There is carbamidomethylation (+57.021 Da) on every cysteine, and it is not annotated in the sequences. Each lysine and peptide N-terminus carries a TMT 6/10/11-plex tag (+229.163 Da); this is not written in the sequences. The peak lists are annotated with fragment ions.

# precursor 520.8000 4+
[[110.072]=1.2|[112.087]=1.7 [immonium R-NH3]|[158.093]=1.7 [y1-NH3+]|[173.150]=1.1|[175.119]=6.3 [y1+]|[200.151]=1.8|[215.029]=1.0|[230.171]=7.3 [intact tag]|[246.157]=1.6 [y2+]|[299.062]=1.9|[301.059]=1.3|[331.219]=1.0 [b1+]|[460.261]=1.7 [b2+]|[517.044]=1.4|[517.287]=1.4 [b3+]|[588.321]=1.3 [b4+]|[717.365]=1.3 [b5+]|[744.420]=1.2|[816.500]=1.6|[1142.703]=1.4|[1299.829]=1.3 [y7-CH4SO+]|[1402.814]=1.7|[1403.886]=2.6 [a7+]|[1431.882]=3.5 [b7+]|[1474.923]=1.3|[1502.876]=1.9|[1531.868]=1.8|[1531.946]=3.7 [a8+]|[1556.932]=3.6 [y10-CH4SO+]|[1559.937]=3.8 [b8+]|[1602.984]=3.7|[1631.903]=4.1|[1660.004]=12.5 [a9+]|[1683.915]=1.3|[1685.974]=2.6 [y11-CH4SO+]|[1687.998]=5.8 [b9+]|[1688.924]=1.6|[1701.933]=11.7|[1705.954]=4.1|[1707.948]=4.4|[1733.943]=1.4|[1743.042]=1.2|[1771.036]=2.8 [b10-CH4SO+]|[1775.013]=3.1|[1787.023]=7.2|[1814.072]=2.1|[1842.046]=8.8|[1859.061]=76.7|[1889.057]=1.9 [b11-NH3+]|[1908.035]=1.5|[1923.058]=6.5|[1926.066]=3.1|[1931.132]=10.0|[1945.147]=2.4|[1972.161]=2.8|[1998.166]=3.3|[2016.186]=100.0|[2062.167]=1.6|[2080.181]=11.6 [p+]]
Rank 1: TEGAEKKQQM[Oxidation]AR
Probability: 0.90
Modified residues: oxidation on M10 | Elemental formula: C79[13C]12H157N22[15N]3O27S | Theoretical neutral mass: 2079.1715 Da | Precursor mass error: -0.3 ppm | Explained intensity: 22% | Bond coverage: 10 of 11 | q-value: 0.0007 | Source protein: 14-3-3 protein zeta/delta (YWHAZ, P63104) | Residues: 69-80

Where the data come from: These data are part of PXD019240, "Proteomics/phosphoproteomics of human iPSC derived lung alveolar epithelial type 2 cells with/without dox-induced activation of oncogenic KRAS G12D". Sample organism: Homo sapiens. Conditions of this sample: strain: iPSC line with NKX2-1 GFP and SFTPC tdTomato reporters; material: iPSC-derived alveolar epithelial type 2 cells; genotype: doxycycline-inducible KRAS G12D in AAVS1; extract: whole proteome; tmt mix: doxycycline vs vehicle. Protease: trypsin. Acquired on Q Exactive HF-X. Fragment m/z values are singly charged equivalents where a charge could be assigned, and as recorded otherwise.